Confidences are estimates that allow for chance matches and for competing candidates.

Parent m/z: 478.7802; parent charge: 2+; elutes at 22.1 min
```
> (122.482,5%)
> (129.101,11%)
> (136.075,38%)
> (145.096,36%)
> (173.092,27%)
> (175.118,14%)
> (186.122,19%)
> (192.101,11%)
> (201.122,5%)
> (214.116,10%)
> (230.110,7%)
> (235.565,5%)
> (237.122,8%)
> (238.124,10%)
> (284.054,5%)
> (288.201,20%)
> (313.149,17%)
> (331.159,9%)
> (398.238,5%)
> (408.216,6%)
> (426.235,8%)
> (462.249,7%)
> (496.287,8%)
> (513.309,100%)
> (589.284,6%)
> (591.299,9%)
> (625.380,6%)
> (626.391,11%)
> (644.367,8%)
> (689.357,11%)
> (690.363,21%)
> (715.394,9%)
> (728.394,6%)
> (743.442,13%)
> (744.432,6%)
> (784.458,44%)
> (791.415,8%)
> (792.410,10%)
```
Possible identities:
1. TAGTIPIAGR	99%
Theoretical neutral mass: 955.5451 Da
Precursor error: +0.8 ppm
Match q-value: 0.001
Fragment matches: 175.118 (y1+); 513.309 (y5+); 626.391 (y6+); 784.458 (y8+); 173.092 (b2+); 230.110 (b3+); 331.159 (b4+); 496.287 (y5-NH3+); 313.149 (b4-H2O+); 426.235 (b5-H2O+); 145.096 (a2+)

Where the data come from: Protease for the digest: trypsin. Run on Orbitrap Exploris 480, fragmented with HCD.